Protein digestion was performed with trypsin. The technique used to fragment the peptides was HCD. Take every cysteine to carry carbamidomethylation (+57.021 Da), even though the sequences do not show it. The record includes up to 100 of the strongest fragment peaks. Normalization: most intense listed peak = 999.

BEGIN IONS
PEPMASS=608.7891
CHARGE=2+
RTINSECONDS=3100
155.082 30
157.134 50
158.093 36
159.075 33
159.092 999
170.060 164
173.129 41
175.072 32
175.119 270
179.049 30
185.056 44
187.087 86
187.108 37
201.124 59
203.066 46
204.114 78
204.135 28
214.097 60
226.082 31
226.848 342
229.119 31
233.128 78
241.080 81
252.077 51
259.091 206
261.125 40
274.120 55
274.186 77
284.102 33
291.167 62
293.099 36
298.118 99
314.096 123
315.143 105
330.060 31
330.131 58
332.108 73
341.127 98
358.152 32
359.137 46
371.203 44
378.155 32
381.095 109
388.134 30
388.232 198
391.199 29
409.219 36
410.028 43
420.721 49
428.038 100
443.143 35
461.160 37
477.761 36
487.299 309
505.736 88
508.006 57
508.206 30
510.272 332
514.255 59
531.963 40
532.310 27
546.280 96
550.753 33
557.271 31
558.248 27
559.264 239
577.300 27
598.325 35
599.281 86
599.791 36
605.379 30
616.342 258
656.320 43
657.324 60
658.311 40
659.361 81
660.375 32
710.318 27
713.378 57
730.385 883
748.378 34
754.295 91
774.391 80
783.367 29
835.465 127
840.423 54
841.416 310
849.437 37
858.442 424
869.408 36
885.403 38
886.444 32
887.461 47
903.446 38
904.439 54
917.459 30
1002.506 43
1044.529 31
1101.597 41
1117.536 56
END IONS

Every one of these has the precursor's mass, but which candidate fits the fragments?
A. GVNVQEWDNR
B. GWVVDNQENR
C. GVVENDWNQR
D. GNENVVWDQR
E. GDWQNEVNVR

E

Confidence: confident, 99%
Fragment ions: 158.093 [y1-NH3], 159.092 [imm(W)], 175.119 [y1], 201.124 [internal EV-CO], 229.119 [internal EV], 274.186 [y2], 315.143 [internal WQ], 341.127 [b3-H2O], 359.137 [b3], 371.203 [y3-NH3], 388.232 [y3], 420.721 [y7-H2O 2+], 487.299 [y4], 514.255 [y8-NH3 2+], 598.325 [y5-H2O], 599.791 [precursor-H2O 2+], 616.342 [y5], 730.385 [y6], 840.423 [y7-H2O], 841.416 [y7-NH3], 858.442 [y7], 1044.529 [y8]